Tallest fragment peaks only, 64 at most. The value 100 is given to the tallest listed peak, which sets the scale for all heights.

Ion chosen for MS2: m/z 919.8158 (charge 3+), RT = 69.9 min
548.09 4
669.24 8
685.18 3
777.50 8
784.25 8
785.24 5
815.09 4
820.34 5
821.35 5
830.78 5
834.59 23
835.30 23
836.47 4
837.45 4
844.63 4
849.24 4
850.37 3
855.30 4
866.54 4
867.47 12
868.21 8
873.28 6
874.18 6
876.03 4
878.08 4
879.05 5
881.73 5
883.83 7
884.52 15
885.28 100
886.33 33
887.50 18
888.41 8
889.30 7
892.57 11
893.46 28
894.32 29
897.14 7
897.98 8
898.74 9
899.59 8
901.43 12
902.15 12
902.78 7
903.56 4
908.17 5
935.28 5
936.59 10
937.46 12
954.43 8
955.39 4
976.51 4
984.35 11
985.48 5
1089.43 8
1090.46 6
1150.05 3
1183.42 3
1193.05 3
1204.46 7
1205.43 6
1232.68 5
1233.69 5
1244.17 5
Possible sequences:
1. (+57.02)-TIYISGQVGLDPSSGQLVPGGVVEEAK (confidence 35%)
Precursor neutral mass: 2756.426 Da
Annotated peaks: b4 (548.09), y16++ (777.50), b7 (820.34), y17++ (835.30), y9-H2O (867.47), y9 (885.28), y9 M+1 (886.33), b8-H2O (901.43), b18++ (937.46), y10 (984.35), b10 (1089.43), b10 M+1 (1090.46), b11 (1204.46), b11 M+1 (1205.43)

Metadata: The sample: material: liver. Enzymatic digestion was performed using trypsin. Fragmentation | CID. Expect fragment mass errors of up to 0.5 m/z.